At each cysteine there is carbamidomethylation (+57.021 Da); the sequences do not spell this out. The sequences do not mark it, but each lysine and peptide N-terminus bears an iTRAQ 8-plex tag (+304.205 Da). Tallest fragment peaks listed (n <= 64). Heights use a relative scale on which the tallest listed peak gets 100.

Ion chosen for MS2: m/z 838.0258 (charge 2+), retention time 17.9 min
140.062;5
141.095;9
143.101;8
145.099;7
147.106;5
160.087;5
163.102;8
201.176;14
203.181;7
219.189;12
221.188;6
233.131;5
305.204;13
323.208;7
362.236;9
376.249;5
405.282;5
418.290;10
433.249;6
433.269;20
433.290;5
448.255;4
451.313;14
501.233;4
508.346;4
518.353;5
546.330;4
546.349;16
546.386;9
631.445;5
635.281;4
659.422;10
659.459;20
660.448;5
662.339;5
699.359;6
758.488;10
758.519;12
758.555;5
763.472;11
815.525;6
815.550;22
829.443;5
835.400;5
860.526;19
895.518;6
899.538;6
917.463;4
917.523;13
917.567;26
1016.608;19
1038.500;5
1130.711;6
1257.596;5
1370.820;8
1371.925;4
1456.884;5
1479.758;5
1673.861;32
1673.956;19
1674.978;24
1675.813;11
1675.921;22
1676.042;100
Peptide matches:
1) GALLVGPPGTGK (0.99)
Modified residues: only the fixed ones
Molecular formula: C62[13C]14H131N19[15N]2O20
Explained intensity: 23%
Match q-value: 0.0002
Measured neutral mass: 1674.037 Da
Annotated peaks: b2 433.269; y6 860.526; y8 1016.608; b3 546.349; y1 451.313; y7 917.523; b5 758.519; y5 763.472; b1 362.236; y7-H2O 899.538; b6 815.525; a2 405.282; a3 518.353; y2 508.346

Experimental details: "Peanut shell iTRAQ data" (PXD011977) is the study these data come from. The material is from Arachis hypogaea. Sample details: run type: fraction series; material: shell; extract: high-pH reversed-phase peptide fraction; itraq channels: mixed treatment conditions. The digesting enzyme was trypsin. Instrument | TripleTOF 5600.